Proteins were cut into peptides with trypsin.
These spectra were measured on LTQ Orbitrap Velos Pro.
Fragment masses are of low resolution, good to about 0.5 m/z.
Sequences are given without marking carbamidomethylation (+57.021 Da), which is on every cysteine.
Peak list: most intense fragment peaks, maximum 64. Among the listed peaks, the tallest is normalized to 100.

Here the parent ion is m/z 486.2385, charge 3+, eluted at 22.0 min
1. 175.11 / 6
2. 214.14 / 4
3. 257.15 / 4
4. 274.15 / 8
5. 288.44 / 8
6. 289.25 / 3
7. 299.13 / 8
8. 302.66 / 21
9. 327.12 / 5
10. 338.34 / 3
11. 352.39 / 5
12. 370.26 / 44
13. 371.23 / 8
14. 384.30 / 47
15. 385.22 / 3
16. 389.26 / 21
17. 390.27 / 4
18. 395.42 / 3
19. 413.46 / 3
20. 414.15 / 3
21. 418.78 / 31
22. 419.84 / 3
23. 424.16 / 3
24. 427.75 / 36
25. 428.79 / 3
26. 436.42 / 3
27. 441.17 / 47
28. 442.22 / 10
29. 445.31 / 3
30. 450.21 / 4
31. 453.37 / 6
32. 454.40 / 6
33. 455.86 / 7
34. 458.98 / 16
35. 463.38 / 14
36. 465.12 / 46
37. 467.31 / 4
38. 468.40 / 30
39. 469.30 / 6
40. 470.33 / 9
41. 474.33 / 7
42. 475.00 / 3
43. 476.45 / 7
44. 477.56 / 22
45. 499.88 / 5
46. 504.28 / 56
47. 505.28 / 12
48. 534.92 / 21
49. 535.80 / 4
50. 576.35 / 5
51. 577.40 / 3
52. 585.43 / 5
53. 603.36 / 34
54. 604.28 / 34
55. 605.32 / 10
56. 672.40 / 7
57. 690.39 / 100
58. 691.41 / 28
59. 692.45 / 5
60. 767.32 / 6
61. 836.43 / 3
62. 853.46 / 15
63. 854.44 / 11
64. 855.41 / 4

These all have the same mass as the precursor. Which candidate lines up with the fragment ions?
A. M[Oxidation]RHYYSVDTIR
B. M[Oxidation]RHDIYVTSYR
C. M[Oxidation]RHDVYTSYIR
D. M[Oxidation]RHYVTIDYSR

A - M[Oxidation]RHYYSVDTIR. b and y ions with a match: 18 for A, 4 for B, 5 for C and 9 for D.

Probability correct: 99%
Peak annotations: 175.11 -> y1; 302.66 -> b4++ or y5++; 384.30 -> b5++; 389.26 -> y3; 390.27 -> y3 isotope; 424.16 -> b3-NH3; 441.17 -> b3; 442.22 -> b3 isotope; 468.40 -> b7-H2O++; 477.56 -> b7++; 504.28 -> y4; 505.28 -> y4 isotope; 534.92 -> b8++; 603.36 -> y5; 604.28 -> b4; 605.32 -> b4 isotope; 672.40 -> y6-H2O; 690.39 -> y6; 691.41 -> y6 isotope; 767.32 -> b5; 853.46 -> y7